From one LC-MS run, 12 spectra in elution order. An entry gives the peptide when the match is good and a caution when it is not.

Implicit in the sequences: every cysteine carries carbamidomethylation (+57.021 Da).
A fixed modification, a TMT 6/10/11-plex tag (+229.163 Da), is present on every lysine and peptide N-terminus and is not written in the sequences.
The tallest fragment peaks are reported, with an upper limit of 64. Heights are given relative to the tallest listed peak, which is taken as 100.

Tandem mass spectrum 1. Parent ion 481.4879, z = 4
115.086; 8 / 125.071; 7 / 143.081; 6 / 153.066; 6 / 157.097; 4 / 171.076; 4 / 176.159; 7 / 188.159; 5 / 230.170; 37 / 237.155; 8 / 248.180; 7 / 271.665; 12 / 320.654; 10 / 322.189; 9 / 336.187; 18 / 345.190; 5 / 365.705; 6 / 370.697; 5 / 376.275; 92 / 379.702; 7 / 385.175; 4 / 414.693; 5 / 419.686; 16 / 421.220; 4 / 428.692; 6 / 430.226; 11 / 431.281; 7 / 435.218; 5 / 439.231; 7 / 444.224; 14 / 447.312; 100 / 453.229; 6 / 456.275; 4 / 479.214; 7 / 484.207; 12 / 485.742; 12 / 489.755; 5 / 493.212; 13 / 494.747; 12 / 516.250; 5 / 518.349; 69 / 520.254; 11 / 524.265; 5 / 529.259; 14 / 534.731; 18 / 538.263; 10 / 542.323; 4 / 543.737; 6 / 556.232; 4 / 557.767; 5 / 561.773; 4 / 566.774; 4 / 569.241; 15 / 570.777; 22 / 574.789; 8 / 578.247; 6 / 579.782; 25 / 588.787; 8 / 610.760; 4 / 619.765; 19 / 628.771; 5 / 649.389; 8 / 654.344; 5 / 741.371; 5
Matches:
1. SRS[+79.9663]ESETSTMAAK (very likely)
2. S[+79.9663]RSESETSTMAAK (long shot)
Positional isomers that this scan does not fully resolve.
Measured neutral mass: 1921.922 Da
Order not shown by the fragments: S1-R2, S8-T9
Explained peaks (best match): 447.31 = y2, 376.28 = y1, 518.35 = y3, 230.17 = whole tag, 534.73 = b7-H2O^2+, 336.19 = b4-H3PO4^2+, 419.69 = b5-H2O^2+, 444.22 = b6-H3PO4^2+, 493.21 = b6^2+, 494.75 = b7-H3PO4^2+, 271.67 = b3-H3PO4^2+, 484.21 = b6-H2O^2+, 320.65 = b3^2+, 538.26 = b8-H3PO4^2+, 115.09 = internal-AA-CO, 588.79 = b9-H3PO4^2+, 237.16 = b2^2+, 649.39 = y4, 379.70 = b5-H3PO4^2+, 428.69 = b5^2+, 543.74 = b7^2+, 143.08 = internal-AA, 578.25 = b8-H2O^2+, 628.77 = b9-H2O^2+, 456.28 = b2-NH3, 542.32 = b3-H3PO4, 385.18 = b4^2+

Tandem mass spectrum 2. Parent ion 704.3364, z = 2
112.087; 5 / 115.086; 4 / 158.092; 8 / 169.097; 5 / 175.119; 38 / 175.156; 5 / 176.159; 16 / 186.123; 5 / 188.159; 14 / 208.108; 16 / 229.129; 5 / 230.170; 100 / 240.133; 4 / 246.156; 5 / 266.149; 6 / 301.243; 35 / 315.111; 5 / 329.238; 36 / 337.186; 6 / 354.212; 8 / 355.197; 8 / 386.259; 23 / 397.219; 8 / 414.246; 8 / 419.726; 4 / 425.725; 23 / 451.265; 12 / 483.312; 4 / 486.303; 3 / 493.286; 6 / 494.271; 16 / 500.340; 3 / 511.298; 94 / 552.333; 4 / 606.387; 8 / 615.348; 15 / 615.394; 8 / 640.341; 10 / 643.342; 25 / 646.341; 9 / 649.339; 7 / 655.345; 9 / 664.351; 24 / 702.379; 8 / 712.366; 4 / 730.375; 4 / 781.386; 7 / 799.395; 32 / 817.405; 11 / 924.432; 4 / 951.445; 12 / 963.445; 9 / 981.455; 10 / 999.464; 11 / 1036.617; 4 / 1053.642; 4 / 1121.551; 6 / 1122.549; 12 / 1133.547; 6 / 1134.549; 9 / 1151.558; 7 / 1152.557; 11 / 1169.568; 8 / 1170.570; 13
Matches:
1. VGPCSS[+79.9663]PPAAR (near certain)
Measured neutral mass: 1406.658 Da
Order not shown by the fragments: P8-A9
Explained peaks: 230.17 = whole tag, 511.30 = y5, 175.12 = y1, 329.24 = b1, 301.24 = a1, 799.40 = b6-H3PO4, 643.34 = b4, 386.26 = b2, 494.27 = y5-NH3, 615.35 = a4, 981.46 = y10-H3PO4, 655.35 = precursor-H3PO4^2+, 414.25 = y4, 702.38 = a5, 158.09 = y1-NH3, 397.22 = y4-NH3, 266.15 = internal-PPA, 337.19 = internal-PPAA, 112.09 = imm(R-NH3), 169.10 = internal-PA, 246.16 = y2, 315.11 = internal-GPC, 229.13 = y2-NH3, 240.13 = internal-PAA, 924.43 = y9-H3PO4, 730.38 = b5, 712.37 = b5-H2O, 483.31 = b3

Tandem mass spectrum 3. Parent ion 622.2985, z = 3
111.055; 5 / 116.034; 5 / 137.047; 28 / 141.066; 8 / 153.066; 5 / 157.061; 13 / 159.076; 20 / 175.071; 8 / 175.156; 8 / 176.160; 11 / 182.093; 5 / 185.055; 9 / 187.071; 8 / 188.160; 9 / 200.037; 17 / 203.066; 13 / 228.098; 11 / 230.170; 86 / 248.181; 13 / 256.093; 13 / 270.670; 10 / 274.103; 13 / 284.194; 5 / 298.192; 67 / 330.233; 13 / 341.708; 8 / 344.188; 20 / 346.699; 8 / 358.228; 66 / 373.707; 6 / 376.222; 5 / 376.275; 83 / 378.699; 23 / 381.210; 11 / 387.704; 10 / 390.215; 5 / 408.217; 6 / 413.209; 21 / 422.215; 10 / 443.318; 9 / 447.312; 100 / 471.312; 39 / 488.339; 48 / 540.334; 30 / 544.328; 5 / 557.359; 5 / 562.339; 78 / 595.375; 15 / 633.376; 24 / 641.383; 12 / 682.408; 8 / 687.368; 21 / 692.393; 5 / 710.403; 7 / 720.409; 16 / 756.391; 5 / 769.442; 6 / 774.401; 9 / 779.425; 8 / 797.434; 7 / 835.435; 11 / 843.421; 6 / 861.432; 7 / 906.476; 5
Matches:
1. QLS[+79.9663]M[+15.9949]SSADSADAK (near certain)
Measured neutral mass: 1863.874 Da
Order not shown by the fragments: S3-S6
Explained peaks: 447.31 = y2, 230.17 = whole tag, 376.28 = y1, 562.34 = y3, 358.23 = b1, 471.31 = b2, 540.33 = b3-H3PO4, 633.38 = y4, 687.37 = b4-H3PO4, 159.08 = internal-SA, 720.41 = y5, 157.06 = internal-SS-H2O, 330.23 = a1, 274.10 = internal-SAD, 256.09 = internal-SAD-H2O, 203.07 = internal-DS, 835.44 = y6, 774.40 = b5-H3PO4, 185.06 = internal-DS-H2O, 443.32 = a2, 187.07 = internal-AD, 175.07 = internal-SS, 141.07 = internal-SA-H2O, 861.43 = b6-H3PO4, 544.33 = y3-H2O, 906.48 = y7

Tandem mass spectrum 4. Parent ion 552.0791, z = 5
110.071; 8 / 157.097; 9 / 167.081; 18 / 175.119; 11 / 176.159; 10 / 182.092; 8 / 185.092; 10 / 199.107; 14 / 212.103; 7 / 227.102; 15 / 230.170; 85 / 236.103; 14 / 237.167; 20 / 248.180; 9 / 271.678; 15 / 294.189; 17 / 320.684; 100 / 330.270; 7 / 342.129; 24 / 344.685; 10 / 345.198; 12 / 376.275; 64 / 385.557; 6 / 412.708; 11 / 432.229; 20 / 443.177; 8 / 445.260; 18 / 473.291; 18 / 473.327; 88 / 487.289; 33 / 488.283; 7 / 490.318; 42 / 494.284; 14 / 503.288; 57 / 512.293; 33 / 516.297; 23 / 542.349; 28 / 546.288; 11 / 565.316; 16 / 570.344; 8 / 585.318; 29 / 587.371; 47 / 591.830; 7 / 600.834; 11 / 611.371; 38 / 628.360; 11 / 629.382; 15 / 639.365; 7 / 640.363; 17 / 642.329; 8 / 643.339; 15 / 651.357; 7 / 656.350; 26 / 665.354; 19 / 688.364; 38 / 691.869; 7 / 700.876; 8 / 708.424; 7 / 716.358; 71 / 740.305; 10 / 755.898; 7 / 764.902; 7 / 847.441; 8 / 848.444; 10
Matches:
1. DSPSKSS[+79.9663]AEAQTPEDTPNK (toss-up)
2. DSPSKS[+79.9663]SAEAQTPEDTPNK (toss-up)
Positional isomers that this scan does not fully resolve.
Measured neutral mass: 2755.359 Da
Explained peaks (best match): 230.17 = whole tag, 376.28 = y1, 587.37 = y3, 490.32 = y2, 487.29 = b5^2+, 542.35 = internal-PSK, 342.13 = internal-PED, 432.23 = b2, 473.29 = y2-NH3, 294.19 = y3^2+, 565.32 = b7-H3PO4^2+, 629.38 = internal-SPSK, 345.20 = b1, 600.83 = b8-H3PO4^2+, 700.88 = b10-H3PO4^2+, 443.18 = internal-TPED, 570.34 = y3-NH3, 764.90 = b11-H3PO4^2+

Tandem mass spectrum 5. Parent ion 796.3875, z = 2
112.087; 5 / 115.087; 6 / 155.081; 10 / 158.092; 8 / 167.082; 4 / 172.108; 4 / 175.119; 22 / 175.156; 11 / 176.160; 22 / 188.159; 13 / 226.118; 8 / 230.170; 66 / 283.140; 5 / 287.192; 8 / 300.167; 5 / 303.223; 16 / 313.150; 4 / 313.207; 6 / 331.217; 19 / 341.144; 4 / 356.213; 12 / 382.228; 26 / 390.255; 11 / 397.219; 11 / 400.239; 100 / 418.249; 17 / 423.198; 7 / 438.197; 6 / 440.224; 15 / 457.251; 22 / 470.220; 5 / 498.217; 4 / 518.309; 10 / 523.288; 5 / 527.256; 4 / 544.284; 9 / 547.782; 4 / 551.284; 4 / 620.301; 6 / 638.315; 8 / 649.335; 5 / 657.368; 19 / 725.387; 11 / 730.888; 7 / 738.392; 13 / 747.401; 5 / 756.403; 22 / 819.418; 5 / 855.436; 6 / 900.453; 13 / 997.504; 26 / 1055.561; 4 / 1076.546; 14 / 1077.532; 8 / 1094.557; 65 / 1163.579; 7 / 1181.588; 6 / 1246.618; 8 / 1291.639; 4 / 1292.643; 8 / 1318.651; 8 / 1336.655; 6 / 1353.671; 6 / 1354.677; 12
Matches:
1. TS[+79.9663]PPGGELSPGAGR (near certain)
Measured neutral mass: 1590.760 Da
Order not shown by the fragments: G5-E7, P10-G13
Explained peaks: 400.24 = b2-H3PO4, 230.17 = whole tag, 1094.56 = y12, 997.50 = y11, 457.25 = y5, 175.12 = y1, 331.22 = b1, 657.37 = y7, 303.22 = a1, 440.22 = y5-NH3, 1076.55 = y12-H2O, 900.45 = y10, 155.08 = internal-PG, 544.28 = y6, 226.12 = internal-PGA, 1077.53 = y12-NH3, 158.09 = y1-NH3, 1163.58 = y13-H3PO4, 438.20 = internal-PPGGE, 747.40 = precursor-H3PO4^2+, 283.14 = internal-PGAG, 112.09 = imm(R-NH3), 470.22 = a2, 551.28 = internal-PPGGEL, 313.15 = internal-SPGA, 341.14 = internal-PGGE, 498.22 = b2, 547.78 = y12^2+, 527.26 = y6-NH3

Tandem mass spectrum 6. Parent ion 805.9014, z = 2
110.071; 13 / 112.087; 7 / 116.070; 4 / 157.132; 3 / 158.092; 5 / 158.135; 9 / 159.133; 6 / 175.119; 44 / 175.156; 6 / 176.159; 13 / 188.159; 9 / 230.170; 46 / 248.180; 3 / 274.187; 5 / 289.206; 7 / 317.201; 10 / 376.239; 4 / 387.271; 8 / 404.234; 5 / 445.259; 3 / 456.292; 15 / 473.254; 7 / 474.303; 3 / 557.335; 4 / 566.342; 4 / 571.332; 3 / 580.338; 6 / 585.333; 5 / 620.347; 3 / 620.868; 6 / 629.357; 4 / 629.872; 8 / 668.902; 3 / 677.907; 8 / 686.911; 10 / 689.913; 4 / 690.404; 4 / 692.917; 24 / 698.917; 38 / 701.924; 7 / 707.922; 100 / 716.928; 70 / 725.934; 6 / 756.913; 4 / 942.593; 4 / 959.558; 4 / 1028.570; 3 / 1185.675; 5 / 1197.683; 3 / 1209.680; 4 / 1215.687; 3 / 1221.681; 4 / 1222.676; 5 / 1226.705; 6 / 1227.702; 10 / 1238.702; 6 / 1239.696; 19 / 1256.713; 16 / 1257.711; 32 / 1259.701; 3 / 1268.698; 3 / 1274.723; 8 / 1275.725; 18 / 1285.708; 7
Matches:
1. SSS[+79.9663]KES[+79.9663]LVR (very likely)
Measured neutral mass: 1609.788 Da
Order not shown by the fragments: S3-S6
Explained peaks: 230.17 = whole tag, 175.12 = y1, 456.29 = y4-H3PO4, 317.20 = b1, 387.27 = y3, 112.09 = imm(R-NH3), 473.25 = b3-H3PO4, 289.21 = a1, 404.23 = b2, 585.33 = y5-H3PO4, 274.19 = y2, 158.09 = y1-NH3, 942.59 = y6-H3PO4, 376.24 = a2, 959.56 = b5-H3PO4, 756.91 = precursor-H3PO4^2+

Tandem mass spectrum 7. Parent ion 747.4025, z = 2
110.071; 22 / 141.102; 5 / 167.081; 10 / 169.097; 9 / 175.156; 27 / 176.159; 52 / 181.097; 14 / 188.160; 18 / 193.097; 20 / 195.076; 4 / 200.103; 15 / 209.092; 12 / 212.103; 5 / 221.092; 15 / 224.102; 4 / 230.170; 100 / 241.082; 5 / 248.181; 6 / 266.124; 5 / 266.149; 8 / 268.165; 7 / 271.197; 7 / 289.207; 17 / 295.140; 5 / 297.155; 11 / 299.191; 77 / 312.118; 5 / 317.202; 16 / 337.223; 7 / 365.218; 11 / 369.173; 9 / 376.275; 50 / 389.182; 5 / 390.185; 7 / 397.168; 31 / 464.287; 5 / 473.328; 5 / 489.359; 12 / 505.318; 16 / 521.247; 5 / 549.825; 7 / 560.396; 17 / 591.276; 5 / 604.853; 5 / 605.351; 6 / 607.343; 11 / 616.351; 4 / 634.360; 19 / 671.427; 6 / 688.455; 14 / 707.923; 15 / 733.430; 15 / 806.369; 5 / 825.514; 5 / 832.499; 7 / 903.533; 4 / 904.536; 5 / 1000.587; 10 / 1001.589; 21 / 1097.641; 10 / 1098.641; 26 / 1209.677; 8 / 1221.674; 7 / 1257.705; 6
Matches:
1. S[+79.9663]PPAVVEEK (near certain)
Measured neutral mass: 1492.790 Da
Order not shown by the fragments: none
Explained peaks: 230.17 = whole tag, 376.28 = y1, 397.17 = b1, 634.36 = y3, 505.32 = y2, 733.43 = y4, 365.22 = internal-PPAV, 1097.64 = y8, 1000.59 = y7, 369.17 = a1, 266.15 = internal-PPA, 268.17 = internal-PAV, 832.50 = y5, 464.29 = internal-PPAVV, 591.28 = b3, 616.35 = y3-H2O, 903.53 = y6

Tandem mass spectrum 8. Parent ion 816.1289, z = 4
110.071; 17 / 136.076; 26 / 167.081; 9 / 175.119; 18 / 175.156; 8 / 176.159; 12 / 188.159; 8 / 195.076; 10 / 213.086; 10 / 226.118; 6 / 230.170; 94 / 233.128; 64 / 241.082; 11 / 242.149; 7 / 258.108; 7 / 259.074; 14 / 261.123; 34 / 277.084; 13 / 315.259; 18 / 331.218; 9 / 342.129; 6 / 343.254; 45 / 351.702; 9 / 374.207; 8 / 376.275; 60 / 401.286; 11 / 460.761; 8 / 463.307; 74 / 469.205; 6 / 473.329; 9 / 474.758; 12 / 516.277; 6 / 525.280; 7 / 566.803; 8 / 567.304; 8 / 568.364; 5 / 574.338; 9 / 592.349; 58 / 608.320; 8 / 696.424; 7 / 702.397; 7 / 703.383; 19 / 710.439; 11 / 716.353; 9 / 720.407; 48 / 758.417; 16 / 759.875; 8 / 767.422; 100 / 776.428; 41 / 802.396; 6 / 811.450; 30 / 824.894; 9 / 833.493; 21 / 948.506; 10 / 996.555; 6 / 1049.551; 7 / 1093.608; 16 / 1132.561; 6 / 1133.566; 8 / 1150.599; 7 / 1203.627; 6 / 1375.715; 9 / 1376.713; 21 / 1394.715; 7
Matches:
1. LPQQDHTTTTDS[+79.9663]EM[+15.9949]EEPYLQESK (long shot)
2. LPQQDHTTT[+79.9663]TDSEM[+15.9949]EEPYLQESK (long shot)
3. LPQQDHTTTT[+79.9663]DSEM[+15.9949]EEPYLQESK (long shot)
4. LPQQDHTT[+79.9663]TTDSEM[+15.9949]EEPYLQESK (long shot)
Positional isomers that this scan does not fully resolve.
Measured neutral mass: 3260.486 Da
Explained peaks (best match): 230.17 = whole tag, 463.31 = y2, 233.13 = internal-PY-CO, 376.28 = y1, 592.35 = y3, 720.41 = y4, 343.25 = b1, 261.12 = internal-PY, 811.45 = b5, 136.08 = imm(Y), 833.49 = y5, 703.38 = y4-NH3, 315.26 = a1, 110.07 = imm(H), 1093.61 = y7, 259.07 = internal-EM[+15.9949]-H2O, 277.08 = internal-EM[+15.9949], 474.76 = b6^2+, 948.51 = b6, 574.34 = y3-H2O, 351.70 = y4-H2O^2+, 374.21 = internal-PYL, 567.30 = b8-H2O^2+ M+1, 566.80 = b8-H2O^2+, 1150.60 = b8, 1049.55 = b7, 702.40 = y4-H2O, 696.42 = b4, 525.28 = b7^2+, 258.11 = internal-QE, 242.15 = internal-LQ, 226.12 = internal-PQ, 516.28 = b7-H2O^2+, 996.56 = y6, 469.21 = internal-PQQD, 568.36 = b3

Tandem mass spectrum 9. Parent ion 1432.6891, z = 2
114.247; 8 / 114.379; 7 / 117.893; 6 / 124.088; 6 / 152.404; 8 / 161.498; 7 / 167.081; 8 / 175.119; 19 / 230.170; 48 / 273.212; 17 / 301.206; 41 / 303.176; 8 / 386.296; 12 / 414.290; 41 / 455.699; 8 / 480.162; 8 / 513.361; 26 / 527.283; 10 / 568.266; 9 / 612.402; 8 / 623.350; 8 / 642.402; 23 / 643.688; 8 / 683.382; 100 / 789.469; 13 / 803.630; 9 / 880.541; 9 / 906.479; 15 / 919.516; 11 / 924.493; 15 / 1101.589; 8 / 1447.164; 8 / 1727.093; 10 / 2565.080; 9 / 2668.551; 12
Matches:
1. ALVEFESNPEETREPGS[+79.9663]PPSVQR (toss-up)
2. ALVEFES[+79.9663]NPEETREPGSPPSVQR (long shot)
3. ALVEFESNPEET[+79.9663]REPGSPPSVQR (long shot)
Positional isomers that this scan does not fully resolve.
Measured neutral mass: 2863.364 Da
Explained peaks (best match): 683.38 = y6, 230.17 = whole tag, 301.21 = b1, 414.29 = b2, 513.36 = b3, 642.40 = b4, 175.12 = y1, 273.21 = a1, 906.48 = y9-H3PO4, 789.47 = b5, 386.30 = a2, 303.18 = y2

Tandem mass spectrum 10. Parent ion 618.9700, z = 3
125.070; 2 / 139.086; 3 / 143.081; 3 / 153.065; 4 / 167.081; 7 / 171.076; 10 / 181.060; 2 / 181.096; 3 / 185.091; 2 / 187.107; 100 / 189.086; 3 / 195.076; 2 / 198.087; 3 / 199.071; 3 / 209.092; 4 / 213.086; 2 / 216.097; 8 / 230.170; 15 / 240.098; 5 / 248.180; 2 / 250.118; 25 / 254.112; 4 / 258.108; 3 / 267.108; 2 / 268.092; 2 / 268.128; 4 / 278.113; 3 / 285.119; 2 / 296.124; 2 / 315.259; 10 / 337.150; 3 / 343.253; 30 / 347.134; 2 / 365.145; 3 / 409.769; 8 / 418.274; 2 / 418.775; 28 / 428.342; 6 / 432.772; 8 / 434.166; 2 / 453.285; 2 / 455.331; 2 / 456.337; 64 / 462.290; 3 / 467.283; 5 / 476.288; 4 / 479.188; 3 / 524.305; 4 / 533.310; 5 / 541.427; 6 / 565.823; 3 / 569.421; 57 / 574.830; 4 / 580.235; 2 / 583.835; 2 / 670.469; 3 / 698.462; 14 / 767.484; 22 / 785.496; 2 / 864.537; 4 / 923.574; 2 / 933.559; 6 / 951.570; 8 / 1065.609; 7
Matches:
1. LIIES[+79.9663]PSNTSSTEPA (very likely)
2. LIIESPS[+79.9663]NTSSTEPA (long shot)
Positional isomers that this scan does not fully resolve.
Measured neutral mass: 1853.888 Da
Order not shown by the fragments: S5-E13, P14-A15
Explained peaks (best match): 187.11 = y2, 456.34 = b2, 569.42 = b3, 343.25 = b1, 767.48 = b5-H3PO4, 230.17 = whole tag, 698.46 = b4, 171.08 = internal-TS-H2O, 315.26 = a1, 216.10 = internal-NT, 951.57 = b7-H3PO4, 167.08 = internal-PS-H2O, 1065.61 = b8-H3PO4, 428.34 = a2, 541.43 = a3, 864.54 = b6-H3PO4, 189.09 = internal-TS, 198.09 = internal-NT-H2O, 670.47 = a4, 185.09 = internal-PS

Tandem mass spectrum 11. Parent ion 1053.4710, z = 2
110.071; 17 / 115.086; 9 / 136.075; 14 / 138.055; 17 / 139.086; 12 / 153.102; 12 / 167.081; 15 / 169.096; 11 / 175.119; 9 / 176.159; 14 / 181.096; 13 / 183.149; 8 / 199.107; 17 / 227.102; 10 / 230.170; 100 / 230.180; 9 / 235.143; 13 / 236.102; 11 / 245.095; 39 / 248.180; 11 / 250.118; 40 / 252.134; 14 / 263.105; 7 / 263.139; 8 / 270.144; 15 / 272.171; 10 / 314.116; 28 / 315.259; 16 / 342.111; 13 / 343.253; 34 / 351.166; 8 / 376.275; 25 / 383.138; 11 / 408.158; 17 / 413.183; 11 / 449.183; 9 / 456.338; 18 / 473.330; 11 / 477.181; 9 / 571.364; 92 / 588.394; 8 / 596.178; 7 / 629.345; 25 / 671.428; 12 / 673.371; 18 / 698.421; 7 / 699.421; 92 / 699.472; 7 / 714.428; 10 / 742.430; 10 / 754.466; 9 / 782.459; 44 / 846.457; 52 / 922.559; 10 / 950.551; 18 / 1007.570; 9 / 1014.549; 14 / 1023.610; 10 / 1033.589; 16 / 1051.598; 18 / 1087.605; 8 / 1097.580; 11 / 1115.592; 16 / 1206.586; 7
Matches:
1. ILDQM[+15.9949]PATPSS[+79.9663]PM[+15.9949]YVD (likely)
2. ILDQM[+15.9949]PATPS[+79.9663]SPM[+15.9949]YVD (long shot)
Positional isomers that this scan does not fully resolve.
Measured neutral mass: 2104.927 Da
Explained peaks (best match): 230.17 = whole tag, 699.42 = b4, 571.36 = b3, 846.46 = b5, 782.46 = b5-CH4SO, 343.25 = b1, 456.34 = b2, 950.55 = b7-CH4SO, 1051.60 = b8-CH4SO, 408.16 = internal-PM[+15.9949]Y, 1115.59 = b8, 315.26 = a1, 270.14 = internal-PAT, 136.08 = imm(Y), 252.13 = internal-PAT-H2O, 1014.55 = b7, 671.43 = a4, 1097.58 = b8-H2O, 1087.61 = a8, 596.18 = internal-PSS[+79.9663]PM[+15.9949]

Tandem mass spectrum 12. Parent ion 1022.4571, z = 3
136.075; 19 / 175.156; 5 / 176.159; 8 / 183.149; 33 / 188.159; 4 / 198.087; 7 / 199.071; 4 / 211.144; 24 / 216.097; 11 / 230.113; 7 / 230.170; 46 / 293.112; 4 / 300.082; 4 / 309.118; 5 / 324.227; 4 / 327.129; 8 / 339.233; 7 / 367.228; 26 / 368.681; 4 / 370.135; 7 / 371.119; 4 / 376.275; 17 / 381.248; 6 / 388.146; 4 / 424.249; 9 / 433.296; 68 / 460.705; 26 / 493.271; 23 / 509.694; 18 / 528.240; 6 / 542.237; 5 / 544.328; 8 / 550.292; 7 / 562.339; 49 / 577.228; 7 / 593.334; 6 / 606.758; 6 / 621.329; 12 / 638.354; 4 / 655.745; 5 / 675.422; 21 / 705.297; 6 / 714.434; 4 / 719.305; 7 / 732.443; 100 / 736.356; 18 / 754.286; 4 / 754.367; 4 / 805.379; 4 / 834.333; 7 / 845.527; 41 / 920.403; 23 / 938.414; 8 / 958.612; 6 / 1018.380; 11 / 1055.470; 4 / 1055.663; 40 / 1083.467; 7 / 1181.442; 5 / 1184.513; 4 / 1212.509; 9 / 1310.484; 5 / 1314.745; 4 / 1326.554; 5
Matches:
1. HGS[+79.9663]GADS[+79.9663]DYENTQSGDPLLGLEGK (very likely)
2. HGS[+79.9663]GADSDY[+79.9663]ENTQSGDPLLGLEGK (long shot)
Positional isomers that this scan does not fully resolve.
Measured neutral mass: 3064.349 Da
Order not shown by the fragments: S3-A5, S7-Q13, S14-D16
Explained peaks (best match): 732.44 = y5, 433.30 = y2, 562.34 = y3, 230.17 = whole tag, 845.53 = y6, 1055.66 = y8, 183.15 = internal-PL-CO, 367.23 = b1, 211.14 = internal-PL, 493.27 = b3-H3PO4, 675.42 = y4, 136.08 = imm(Y), 509.69 = b8-H3PO4^2+, 736.36 = b6-H3PO4, 376.28 = y1, 621.33 = b5-H3PO4, 1018.38 = b8-H3PO4, 216.10 = internal-NT, 424.25 = b2, 544.33 = y3-H2O, 550.29 = b4-H3PO4, 198.09 = internal-NT-H2O, 719.31 = b5, 834.33 = b6, 339.23 = a1, 230.11 = internal-TQ, 958.61 = y7, 381.25 = internal-PLLG, 655.75 = b10-H3PO4^2+, 1310.48 = b10-H3PO4, 1181.44 = b9-H3PO4, 293.11 = internal-YE, 324.23 = internal-PLL, 368.68 = b6-H3PO4^2+, 1314.75 = y11, 714.43 = y5-H2O, 388.15 = internal-QSGD

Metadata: This one is from Homo sapiens. Recorded for this sample: strain: KKU-100; material: biliary tract cancer cells; extract: IMAC phosphopeptide enrichment. Proteins were proteolysed with trypsin. The mass spectrometer was Q Exactive.